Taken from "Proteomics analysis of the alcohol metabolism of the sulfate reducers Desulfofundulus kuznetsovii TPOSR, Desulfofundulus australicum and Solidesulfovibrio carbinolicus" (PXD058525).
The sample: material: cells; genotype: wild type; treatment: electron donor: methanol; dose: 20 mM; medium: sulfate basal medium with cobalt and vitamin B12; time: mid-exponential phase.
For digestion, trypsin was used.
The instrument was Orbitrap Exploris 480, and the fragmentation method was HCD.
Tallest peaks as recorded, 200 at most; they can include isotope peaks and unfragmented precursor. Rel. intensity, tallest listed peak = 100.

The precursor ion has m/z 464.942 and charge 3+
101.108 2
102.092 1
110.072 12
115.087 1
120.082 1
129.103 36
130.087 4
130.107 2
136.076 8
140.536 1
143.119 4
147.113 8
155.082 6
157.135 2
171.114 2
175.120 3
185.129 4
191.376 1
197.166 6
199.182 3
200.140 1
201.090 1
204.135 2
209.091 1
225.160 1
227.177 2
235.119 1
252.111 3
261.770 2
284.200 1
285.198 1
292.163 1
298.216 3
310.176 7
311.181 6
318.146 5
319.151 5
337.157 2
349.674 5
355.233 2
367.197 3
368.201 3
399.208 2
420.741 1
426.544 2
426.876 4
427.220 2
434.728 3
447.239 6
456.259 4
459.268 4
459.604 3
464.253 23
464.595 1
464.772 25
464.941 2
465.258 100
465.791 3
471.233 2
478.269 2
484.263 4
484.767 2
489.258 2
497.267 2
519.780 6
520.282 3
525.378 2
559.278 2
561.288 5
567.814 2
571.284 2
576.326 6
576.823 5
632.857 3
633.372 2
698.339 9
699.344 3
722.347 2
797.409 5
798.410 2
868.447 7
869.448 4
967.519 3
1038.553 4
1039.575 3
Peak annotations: 147.113 y1, 310.176 y2, 447.239 y3, 561.288 y4, 698.339 y5, 349.674 y5²⁺, 797.409 y6, 399.208 y6²⁺, 868.447 y7, 434.728 y7²⁺, 967.519 y8, 484.263 y8²⁺, 1038.553 y9, 519.780 y9²⁺, 576.326 y10²⁺, 632.857 y11²⁺, 525.378 b5, 129.103 y1-H2O, 130.087 y1-NH3, 567.814 y10-NH3²⁺, 225.160 b2-NH3, 101.108 a1, 459.268 p-NH3³⁺, 464.941 p³⁺, 143.119 internal AV-CO, 157.135 internal LA-CO, 171.114 internal AV, 185.129 internal LA, 199.182 internal IL-CO, 227.177 internal IL, 252.111 internal HN, 284.200 internal LAV, 298.216 internal ILA, 355.233 internal LAVA, 110.072 H immonium, 136.076 Y immonium, 130.107 y1-H2O 13C, 459.604 p-NH3³⁺ 13C, 484.767 y8²⁺ 13C, 520.282 y9²⁺ 13C, 576.823 y10²⁺ 13C, 699.344 y5 13C, 798.410 y6 13C, 869.448 y7 13C
Suggested sequence: KILAVAVHNHYK
Conf.: high
Other possibilities: nothing close
Chemical formula: C65H105N19O15
Explained intensity: 46%
Bond coverage: 11 of 11
Source protein: ATP-dependent Clp protease ATP-binding subunit ClpX (clpX, A0A4P6I2L7)
Protein positions: 83-94
Observed mass: 1391.804 Da
Stretches of unproven order: none